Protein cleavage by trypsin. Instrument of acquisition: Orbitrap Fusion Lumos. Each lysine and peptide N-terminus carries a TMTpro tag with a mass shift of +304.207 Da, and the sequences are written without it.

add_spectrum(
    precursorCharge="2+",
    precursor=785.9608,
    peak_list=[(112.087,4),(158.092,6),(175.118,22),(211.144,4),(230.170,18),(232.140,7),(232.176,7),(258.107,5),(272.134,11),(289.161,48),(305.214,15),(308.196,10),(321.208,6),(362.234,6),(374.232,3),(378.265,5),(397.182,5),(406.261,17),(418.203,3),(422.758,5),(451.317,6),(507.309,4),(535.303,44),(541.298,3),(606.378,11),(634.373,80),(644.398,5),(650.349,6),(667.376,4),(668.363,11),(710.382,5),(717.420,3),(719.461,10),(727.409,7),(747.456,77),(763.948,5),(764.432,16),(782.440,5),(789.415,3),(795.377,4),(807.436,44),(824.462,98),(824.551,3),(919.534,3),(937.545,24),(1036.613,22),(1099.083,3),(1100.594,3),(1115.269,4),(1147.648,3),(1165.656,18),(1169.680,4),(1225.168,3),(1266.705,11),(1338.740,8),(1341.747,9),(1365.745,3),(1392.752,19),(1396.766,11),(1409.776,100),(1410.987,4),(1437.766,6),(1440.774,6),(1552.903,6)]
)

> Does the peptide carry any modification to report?
No.

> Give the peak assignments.
824.462 y7, 634.373 b3, 747.456 b4, 289.161 y2, 807.436 y7-NH3, 535.303 b2, 937.545 y8, 1036.613 y9, 175.118 y1, 1165.656 y10, 406.261 b1, 305.214 cleaved tag, 606.378 a3, 272.134 y2-NH3, 719.461 a4, 308.196 internal-IPP, 727.409 y6, 650.349 internal-PPLVEN, 158.092 y1-NH3, 378.265 a1, 710.382 y6-NH3, 211.144 internal-IP, 507.309 a2, 112.087 imm. R-NH3, 1147.648 y10-H2O, 418.203 y3, 919.534 y8-H2O

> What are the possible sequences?
1) TEVIPPLVENR [0.99]

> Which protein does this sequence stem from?
Apolipoprotein B-100 (Apob, E9Q414), residues 950 to 960.

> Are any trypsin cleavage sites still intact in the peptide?
Missed cleavages: none.

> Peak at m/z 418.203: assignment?
The peak at m/z 418.203 is the ion y3, which here means the last 3 residues (ENR), charge 1+.